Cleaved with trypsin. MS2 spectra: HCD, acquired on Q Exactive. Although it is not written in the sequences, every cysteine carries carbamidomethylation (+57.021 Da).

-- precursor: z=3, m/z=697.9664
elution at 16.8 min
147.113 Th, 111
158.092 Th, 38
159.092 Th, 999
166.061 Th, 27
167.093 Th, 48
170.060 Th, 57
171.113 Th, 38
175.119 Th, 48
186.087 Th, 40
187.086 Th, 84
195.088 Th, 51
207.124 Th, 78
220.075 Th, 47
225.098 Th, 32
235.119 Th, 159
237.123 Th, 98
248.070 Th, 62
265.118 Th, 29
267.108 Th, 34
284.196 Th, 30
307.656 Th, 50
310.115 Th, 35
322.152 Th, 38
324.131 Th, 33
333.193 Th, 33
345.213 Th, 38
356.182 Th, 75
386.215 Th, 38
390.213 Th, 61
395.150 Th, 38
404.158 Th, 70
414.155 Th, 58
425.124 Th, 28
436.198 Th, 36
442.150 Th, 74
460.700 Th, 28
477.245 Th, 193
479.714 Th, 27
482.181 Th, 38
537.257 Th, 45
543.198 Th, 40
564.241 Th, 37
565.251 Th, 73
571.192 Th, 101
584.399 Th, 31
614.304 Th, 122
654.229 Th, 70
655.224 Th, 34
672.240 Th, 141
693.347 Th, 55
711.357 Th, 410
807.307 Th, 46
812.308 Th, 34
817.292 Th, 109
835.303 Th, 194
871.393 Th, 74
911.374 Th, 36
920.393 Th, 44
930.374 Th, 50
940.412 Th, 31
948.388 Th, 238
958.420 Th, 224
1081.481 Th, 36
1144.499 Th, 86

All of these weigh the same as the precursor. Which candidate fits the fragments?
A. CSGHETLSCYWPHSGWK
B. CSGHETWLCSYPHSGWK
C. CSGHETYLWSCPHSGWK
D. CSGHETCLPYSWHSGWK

The answer is C.

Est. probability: 99%
Interpreted peaks: 159.092: W immonium; 711.357: y6; 948.388: b8; 958.420: y8; 835.303: b7; 477.245: y4; 235.119: PH internal; 672.240: b6; 614.304: y5; 147.113: y1; 817.292: b7-H2O; 571.192: b5; 237.123: TY-CO internal; 1144.499: y9; 207.124: PH-CO internal; 356.182: y6(2+); 871.393: y7; 442.150: b4; 565.251: PHSGW internal; 654.229: b6-H2O; 248.070: b2; 390.213: y3; 414.155: a4; 693.347: y6-H2O; 195.088: GH internal; 307.656: y5(2+); 930.374: b8-H2O; 167.093: GH-CO internal; 220.075: a2; 807.307: a7; 920.393: a8; 543.198: a5; 395.150: CPH internal; 482.181: SCPH internal; 322.152: PHS internal; 564.241: y9-NH3(2+); 436.198: y7(2+); 267.108: HE internal; 324.131: GHE internal; 333.193: y2; 225.098: HS internal; 940.412: y8-H2O; 265.118: TY internal; 479.714: y8(2+)